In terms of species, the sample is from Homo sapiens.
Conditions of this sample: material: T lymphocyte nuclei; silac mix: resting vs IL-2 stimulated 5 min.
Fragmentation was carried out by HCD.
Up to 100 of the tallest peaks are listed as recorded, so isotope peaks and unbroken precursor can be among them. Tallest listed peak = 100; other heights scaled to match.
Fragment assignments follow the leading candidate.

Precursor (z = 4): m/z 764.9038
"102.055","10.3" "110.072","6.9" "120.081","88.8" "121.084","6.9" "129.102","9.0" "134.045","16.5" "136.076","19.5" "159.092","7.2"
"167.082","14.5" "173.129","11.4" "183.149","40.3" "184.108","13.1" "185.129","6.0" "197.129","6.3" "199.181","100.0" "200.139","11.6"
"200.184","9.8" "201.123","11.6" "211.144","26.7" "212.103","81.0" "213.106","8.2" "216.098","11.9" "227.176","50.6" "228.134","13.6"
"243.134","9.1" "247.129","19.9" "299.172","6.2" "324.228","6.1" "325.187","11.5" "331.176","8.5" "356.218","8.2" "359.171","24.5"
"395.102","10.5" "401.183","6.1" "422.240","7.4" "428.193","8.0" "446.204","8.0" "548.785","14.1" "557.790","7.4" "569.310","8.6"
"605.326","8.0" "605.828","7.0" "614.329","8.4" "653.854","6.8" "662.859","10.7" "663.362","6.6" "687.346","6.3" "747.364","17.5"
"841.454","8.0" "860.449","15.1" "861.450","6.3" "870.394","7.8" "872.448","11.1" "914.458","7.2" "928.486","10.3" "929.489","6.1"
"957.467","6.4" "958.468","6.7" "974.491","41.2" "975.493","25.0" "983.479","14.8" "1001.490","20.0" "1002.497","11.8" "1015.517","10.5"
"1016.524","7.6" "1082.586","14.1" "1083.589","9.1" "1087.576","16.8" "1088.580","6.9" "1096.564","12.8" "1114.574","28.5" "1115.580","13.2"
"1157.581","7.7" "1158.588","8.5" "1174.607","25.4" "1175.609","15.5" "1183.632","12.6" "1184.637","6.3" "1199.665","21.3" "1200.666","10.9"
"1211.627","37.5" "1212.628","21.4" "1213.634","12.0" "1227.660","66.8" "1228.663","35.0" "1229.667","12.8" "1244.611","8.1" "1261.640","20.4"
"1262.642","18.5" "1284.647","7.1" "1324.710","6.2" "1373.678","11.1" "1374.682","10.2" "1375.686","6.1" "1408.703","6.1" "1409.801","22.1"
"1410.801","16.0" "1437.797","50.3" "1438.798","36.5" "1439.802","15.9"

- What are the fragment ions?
  a2 199.181; immonium F 120.081; int. PN 212.103; b11 1227.660; b2 227.176; b13 1437.797; y8 974.491; int. LP-CO 183.149; b13 iso1 1438.798; b11 iso1 1228.663; b10 1114.574; int. LP 211.144; y10 1174.607; y8 iso1 975.493; int. PNF 359.171; a13 1409.801; a11 1199.665; y11 1261.640; y2 247.129; y11 iso1 1262.642; y6 747.364; y9 1087.576; y1 134.045; a13 iso1 1410.801; b13 iso2 1439.802; y10 iso1 1175.609; y7 860.449; b10-H2O^2 548.785; int. LN 228.134; b10 iso1 1115.580; int. PN-CO 184.108; b10-H2O 1096.564; b11 iso2 1229.667; int. TN 216.098; int. IS 201.123; int. LN-CO 200.139; int. LPN 325.187; int. IS-CO 173.129; a11 iso1 1200.666; b12^2 662.859; immonium E 102.055; a2 iso1 200.184; int. LE 243.134; int. PLPNF 569.310; y10-NH3 iso1 1158.588; b11^2 614.329; int. PN iso1 213.106; b3 356.218; y11-NH3 1244.611; b11-H2O^2 605.326; int. PNFS 446.204; y10-NH3 1157.581; int. PLPN 422.240; b10^2 557.790; b8 914.458; b11-H2O^2 iso1 605.828; immonium F iso1 121.084; y9 iso1 1088.580; b12-H2O^2 653.854; y8-NH3 iso1 958.468; b12^2 iso1 663.362; y8-NH3 957.467; y7 iso1 861.450; b12 1324.710; y12 1408.703; int. LPL 324.228

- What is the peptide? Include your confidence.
  LLEGEESRISLPLPNFSSLNLRETNLD (confidence 0.99)

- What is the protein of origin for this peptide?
  Vimentin (VIM, P08670), residues 403 to 429.

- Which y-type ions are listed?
  y1, y2, y6, y7, y8, y9, y10, y11 and y12.

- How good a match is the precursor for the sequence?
  Theoretical m/z = 764.9029, thus error = +1.1 ppm.